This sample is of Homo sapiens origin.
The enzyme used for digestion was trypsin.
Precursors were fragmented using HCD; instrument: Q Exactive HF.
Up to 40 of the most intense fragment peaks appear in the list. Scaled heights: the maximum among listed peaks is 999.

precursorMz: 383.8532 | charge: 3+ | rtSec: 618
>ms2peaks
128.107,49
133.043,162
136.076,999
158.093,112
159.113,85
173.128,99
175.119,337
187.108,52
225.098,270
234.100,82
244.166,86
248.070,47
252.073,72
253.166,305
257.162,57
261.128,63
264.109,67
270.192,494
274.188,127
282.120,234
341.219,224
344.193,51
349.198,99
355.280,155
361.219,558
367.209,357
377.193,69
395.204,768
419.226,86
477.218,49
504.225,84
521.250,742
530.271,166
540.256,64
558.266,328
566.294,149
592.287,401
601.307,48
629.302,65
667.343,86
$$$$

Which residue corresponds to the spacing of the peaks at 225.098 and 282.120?
For a gap of 57.022, the match is glycine (G), with residue mass 57.021.

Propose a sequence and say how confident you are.
1. HSGLYAC(cam)SVR - 0.99

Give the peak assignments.
175.119 y(1), 274.188 y(2), 361.219 y(3), 521.250 y(4), 261.128 y(4) 2+, 592.287 y(5), 225.098 b(2), 282.120 b(3), 395.204 b(4), 558.266 b(5), 629.302 b(6), 158.093 y(1)-NH3, 257.162 y(2)-NH3, 344.193 y(3)-NH3, 504.225 y(4)-NH3, 264.109 b(3)-H2O, 377.193 b(4)-H2O, 540.256 b(5)-H2O, 367.209 a(4), 530.271 a(5), 601.307 a(6), 159.113 int(SV-CO), 187.108 int(SV), 248.070 int(C(cam)S), 133.043 C(cam) immonium, 136.076 Y immonium

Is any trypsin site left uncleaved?
None.

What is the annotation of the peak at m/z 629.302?
m/z 629.302, ion b(6), the first 6 residues (HSGLYA), charge 1+.

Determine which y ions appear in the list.
y1, y2, y3, y4 and y5.